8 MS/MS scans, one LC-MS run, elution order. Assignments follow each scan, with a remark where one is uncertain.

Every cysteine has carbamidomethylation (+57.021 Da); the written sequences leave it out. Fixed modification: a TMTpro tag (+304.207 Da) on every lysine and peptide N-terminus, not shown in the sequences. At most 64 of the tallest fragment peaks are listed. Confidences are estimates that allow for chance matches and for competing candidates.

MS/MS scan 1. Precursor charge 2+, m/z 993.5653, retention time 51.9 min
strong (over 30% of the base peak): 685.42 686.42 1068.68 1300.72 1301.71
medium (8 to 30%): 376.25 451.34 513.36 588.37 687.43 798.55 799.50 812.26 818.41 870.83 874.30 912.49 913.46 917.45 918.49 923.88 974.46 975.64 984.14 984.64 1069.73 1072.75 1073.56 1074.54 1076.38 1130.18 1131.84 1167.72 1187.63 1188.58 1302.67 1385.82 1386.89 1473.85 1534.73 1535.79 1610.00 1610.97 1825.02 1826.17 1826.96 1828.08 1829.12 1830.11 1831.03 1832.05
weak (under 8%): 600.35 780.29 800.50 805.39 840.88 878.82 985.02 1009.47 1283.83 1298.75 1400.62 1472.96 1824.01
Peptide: AHSSMVGVNLPHK isolated at M+1 0.99
Peak labels: 376.25 = b1 | 451.34 = y1 | 513.36 = b2 | 588.37 = y2 | 600.35 = b3 | 685.42 = y3 | 686.42 = y3 13C | 798.55 = y4 | 805.39 = y12^2 | 818.41 = b5 | 912.49 = y5 | 917.45 = b6 | 918.49 = b6 13C | 974.46 = b7 | 984.14 = p-H2O^2 | 1068.68 = y7 | 1069.73 = y7 13C | 1073.56 = b8 | 1074.54 = b8 13C | 1167.72 = y8 | 1187.63 = b9 | 1283.83 = b10-NH3 | 1298.75 = y9 | 1300.72 = b10 | 1301.71 = b10 13C | 1385.82 = y10 | 1386.89 = y10 13C | 1472.96 = y11 | 1534.73 = b12 | 1610.00 = y12

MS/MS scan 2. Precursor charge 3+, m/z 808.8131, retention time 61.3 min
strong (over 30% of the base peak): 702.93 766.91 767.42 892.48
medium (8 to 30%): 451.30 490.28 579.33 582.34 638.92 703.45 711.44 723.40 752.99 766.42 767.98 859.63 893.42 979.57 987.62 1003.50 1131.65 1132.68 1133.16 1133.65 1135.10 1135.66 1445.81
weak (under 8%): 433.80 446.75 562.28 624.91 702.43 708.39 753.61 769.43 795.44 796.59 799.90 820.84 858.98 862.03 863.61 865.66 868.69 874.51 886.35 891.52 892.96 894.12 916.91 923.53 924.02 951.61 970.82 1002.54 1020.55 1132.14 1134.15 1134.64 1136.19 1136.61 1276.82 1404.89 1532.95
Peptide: KELPSLQQPSEQK 0.99
Peak labels: 433.80 = b2^2 | 446.75 = y5^2 | 451.30 = y1 | 490.28 = b3^2 | 562.28 = y2-NH3 | 579.33 = y2 | 582.34 = b5^2 | 638.92 = b6^2 | 702.93 = b7^2 | 708.39 = y3 | 723.40 = y10^2 | 766.91 = b8^2 | 795.44 = y4 | 796.59 = y4 13C | 858.98 = b10^2 | 874.51 = y5-H2O | 892.48 = y5 | 923.53 = b11^2 | 951.61 = a3 | 979.57 = b3 | 987.62 = b12^2 | 1002.54 = y6-H2O | 1003.50 = y6-NH3 | 1020.55 = y6 | 1135.66 = a5 | 1276.82 = b6 | 1404.89 = b7 | 1445.81 = y10 | 1532.95 = b8

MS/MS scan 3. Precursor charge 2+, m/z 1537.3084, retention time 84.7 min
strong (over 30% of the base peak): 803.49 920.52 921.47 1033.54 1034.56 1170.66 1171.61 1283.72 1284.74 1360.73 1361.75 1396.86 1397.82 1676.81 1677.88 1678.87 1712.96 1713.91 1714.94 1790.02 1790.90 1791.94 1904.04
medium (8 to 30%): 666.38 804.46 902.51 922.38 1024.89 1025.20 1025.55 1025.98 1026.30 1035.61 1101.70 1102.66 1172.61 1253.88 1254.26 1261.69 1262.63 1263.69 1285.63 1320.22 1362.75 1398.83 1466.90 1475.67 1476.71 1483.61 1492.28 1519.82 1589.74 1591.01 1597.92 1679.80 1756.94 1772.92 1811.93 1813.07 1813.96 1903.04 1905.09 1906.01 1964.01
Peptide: LQCVDLHIISNDVCAQVHSQK isolated at M+1 0.50 or LQCVDLHIISNDVCAQ[Deamidated]VHSQK 0.20 or LQCVDLHIISN[Deamidated]DVCAQVHSQK 0.10 or LQ[Deamidated]CVDLHIISNDVCAQVHSQK 0.05
Peak labels (first sequence): 666.38 = y3 | 803.49 = y4 | 804.46 = y4 13C | 902.51 = y5 or b5-H2O | 920.52 = b5 | 921.47 = b5 13C | 1033.54 = b6 | 1101.70 = y7 | 1170.66 = b7 | 1171.61 = b7 13C | 1261.69 = y8 | 1283.72 = b8 | 1284.74 = b8 13C | 1360.73 = y9 | 1396.86 = b9 | 1397.82 = b9 13C | 1466.90 = b10-NH3 | 1475.67 = y10 | 1476.71 = y10 13C | 1589.74 = y11 | 1597.92 = b11 | 1676.81 = y12 | 1712.96 = b12 | 1713.91 = b12 13C | 1772.92 = y13-NH3 | 1790.02 = y13 | 1790.90 = y13 13C | 1811.93 = b13 | 1903.04 = y14

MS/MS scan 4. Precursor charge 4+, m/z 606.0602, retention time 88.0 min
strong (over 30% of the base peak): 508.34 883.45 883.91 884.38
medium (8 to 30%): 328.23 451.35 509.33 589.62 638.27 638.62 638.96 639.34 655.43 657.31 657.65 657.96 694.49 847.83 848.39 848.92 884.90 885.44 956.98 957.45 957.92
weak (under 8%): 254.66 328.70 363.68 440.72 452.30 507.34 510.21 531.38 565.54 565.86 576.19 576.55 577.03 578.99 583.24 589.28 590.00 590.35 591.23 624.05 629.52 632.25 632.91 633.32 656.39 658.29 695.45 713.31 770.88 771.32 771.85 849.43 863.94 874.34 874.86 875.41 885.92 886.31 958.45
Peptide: LIYWDCTDHGEAFGK isolated at M+1 0.99
Peak labels: 328.23 = y3^2 | 451.35 = y1 | 452.30 = y1 13C | 508.34 = y2 | 509.33 = y2 13C | 531.38 = b2 | 633.32 = y9^2 | 655.43 = y3 | 656.39 = y3 13C | 694.49 = b3 | 695.45 = b3 13C | 770.88 = y11^2 | 848.39 = b11^2 | 863.94 = y12^2 | 883.91 = b12^2 | 956.98 = b13^2

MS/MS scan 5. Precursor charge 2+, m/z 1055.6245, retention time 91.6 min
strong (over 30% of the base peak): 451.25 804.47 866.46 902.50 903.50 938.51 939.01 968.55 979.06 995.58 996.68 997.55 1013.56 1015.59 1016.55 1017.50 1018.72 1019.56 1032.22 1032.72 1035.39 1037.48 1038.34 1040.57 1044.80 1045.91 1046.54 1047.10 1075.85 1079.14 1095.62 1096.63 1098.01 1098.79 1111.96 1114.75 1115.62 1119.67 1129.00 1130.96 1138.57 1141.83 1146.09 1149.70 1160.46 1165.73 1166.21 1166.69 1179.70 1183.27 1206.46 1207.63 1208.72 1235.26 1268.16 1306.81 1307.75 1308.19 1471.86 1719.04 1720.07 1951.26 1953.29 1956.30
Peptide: SPN[Deamidated]SIVIVENLTSK 0.35 or SPNSIVIVENLTSK isolated at M+1 0.30
Peak labels (first sequence): 451.25 = y1 | 804.47 = b5 | 866.46 = y5 | 903.50 = b6 | 995.58 = y6 | 1016.55 = b7 | 1017.50 = b7 13C | 1046.54 = p-H2O^2 | 1115.62 = b8 | 1207.63 = y8 | 1306.81 = y9 | 1307.75 = y9 13C | 1471.86 = b11 | 1719.04 = y13 | 1720.07 = y13 13C

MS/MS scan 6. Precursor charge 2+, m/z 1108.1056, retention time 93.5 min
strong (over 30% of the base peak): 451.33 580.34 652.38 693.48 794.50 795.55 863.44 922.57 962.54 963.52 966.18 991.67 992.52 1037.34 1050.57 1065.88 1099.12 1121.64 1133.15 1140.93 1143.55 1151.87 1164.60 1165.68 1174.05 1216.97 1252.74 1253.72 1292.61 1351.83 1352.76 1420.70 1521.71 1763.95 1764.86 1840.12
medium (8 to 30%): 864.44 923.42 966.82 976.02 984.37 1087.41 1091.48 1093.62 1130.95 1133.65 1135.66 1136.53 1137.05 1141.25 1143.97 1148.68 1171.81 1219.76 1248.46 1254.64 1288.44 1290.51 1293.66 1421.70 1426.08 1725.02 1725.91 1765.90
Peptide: AGGPFEVMAQQTLEK isolated at M+1 0.99
Peak labels: 451.33 = y1 | 580.34 = y2 | 693.48 = y3 | 794.50 = y4 | 795.55 = y4 13C | 863.44 = b6 | 864.44 = b6 13C | 922.57 = y5 | 923.42 = y5 13C | 962.54 = b7 | 963.52 = b7 13C | 1050.57 = y6 | 1093.62 = b8 | 1121.64 = y7 | 1164.60 = b9 | 1252.74 = y8 | 1253.72 = y8 13C | 1292.61 = b10 | 1293.66 = b10 13C | 1351.83 = y9 | 1352.76 = y9 13C | 1420.70 = b11 | 1421.70 = b11 13C | 1521.71 = b12 | 1725.02 = y12 | 1725.91 = y12 13C | 1763.95 = b14 | 1764.86 = b14 13C

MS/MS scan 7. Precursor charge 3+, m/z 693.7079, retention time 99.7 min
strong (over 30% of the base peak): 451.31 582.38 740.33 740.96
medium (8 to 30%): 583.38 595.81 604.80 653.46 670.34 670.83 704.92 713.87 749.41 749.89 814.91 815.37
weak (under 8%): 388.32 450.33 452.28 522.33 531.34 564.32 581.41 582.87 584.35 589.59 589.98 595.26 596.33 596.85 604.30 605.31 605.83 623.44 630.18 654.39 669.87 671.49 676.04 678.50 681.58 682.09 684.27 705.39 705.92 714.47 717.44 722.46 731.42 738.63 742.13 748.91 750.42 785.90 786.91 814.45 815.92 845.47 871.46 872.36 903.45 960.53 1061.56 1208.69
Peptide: VVDVQDTFMSAMK 0.99
Peak labels: 451.31 = y1 | 452.28 = y1 13C | 522.33 = b7-H2O^2 | 531.34 = b7^2 | 564.32 = y2-H2O | 582.38 = y2 | 595.81 = b8-H2O^2 | 604.80 = b8^2 | 653.46 = y3 | 654.39 = y3 13C | 670.34 = b9^2 | 682.09 = y9^2 | 704.92 = b10-H2O^2 | 713.87 = b10^2 | 740.33 = y4 | 749.41 = b11^2 | 814.91 = b12^2 | 871.46 = y5 | 872.36 = y5 13C | 960.53 = b6 | 1061.56 = b7 | 1208.69 = b8

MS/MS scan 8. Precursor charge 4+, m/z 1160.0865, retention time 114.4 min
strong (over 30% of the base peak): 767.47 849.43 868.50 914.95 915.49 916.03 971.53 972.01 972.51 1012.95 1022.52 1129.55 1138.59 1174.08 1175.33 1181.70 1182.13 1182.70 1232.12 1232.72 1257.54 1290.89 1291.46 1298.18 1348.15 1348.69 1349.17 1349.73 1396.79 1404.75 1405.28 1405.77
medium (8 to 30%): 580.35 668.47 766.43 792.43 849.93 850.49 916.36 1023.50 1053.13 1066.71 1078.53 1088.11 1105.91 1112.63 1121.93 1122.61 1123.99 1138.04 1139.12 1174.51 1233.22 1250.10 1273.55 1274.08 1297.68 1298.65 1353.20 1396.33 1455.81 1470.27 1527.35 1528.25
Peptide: HLIVTPSGCGEQN[Deamidated]MITMTPTVIAVHYLDETEQWEK 0.50 or HLIVTPSGCGEQ[Deamidated]NMITMTPTVIAVHYLDETEQWEK 0.20 or HLIVTPSGCGEQNMITMTPTVIAVHYLDETEQWEK isolated at M+1 0.15
Peak labels (first sequence): 580.35 = y2 | 668.47 = b3 | 766.43 = y3 | 767.47 = b4 | 792.43 = b12^2 | 849.93 = b13^2 | 868.50 = b5 | 915.49 = b14^2 | 972.01 = b15^2 | 1022.52 = b16^2 | 1053.13 = b26^3 | 1088.11 = b17^2 | 1138.59 = b18^2 | 1181.70 = y17^2 | 1232.12 = y18^2 | 1257.54 = y30^3 | 1297.68 = y19^2 | 1298.65 = a10 | 1348.15 = y20^2 | 1404.75 = y21^2 | 1455.81 = b11 | 1470.27 = y22^2

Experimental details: Sample organism: Macaca mulatta. The sample: run type: fraction series; material: seminal fluid; mixed conditions: pre-THC, moderate THC, heavy THC and post-discontinuation samples plus pooled reference. Proteins were cut into peptides with trypsin. Measured on Orbitrap Fusion. Fragment tolerance: 0.5 m/z.